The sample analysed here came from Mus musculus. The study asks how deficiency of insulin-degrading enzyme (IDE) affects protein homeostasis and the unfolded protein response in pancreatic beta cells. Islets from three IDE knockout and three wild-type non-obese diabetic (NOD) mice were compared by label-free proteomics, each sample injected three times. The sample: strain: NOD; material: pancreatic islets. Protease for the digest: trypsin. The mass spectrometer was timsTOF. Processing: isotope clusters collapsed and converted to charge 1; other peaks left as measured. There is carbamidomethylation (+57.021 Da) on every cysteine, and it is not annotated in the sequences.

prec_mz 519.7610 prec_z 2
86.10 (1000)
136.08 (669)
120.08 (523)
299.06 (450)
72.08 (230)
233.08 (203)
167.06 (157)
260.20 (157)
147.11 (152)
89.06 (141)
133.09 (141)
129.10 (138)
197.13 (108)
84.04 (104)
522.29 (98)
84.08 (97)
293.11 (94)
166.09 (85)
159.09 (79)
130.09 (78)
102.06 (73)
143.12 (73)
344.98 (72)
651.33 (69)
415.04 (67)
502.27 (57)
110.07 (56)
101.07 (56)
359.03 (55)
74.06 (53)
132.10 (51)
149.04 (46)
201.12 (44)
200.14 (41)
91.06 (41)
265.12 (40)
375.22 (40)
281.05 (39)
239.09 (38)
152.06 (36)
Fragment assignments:
- 84.04: a1
- 84.08: immonium K-17
- 86.10: immonium L/I
- 101.07: immonium Q
- 102.06: immonium E
- 120.08: immonium F
- 129.10: y1-18
- 130.09: y1-17
- 136.08: immonium Y
- 147.11: y1
- 197.13: a2
- 260.20: y2
- 265.12: YE-28 internal
- 293.11: YE internal
- 375.22: y3
- 522.29: y4
- 651.33: y5
Match: [Gln->pyro-Glu]-QLYEFDIK
Confidence: near certain, 99%
Could also be: none found
Formula: C50H71N9O15; Monoisotopic mass: 1037.5070 Da; Share of listed intensity explained: 61%; Protein: N-acetylglucosamine-6-sulfatase (Gns, Q8BFR4); Residues: 334-341; Measured neutral mass: 1037.507 Da; Stretches of unproven order: Q1-Y3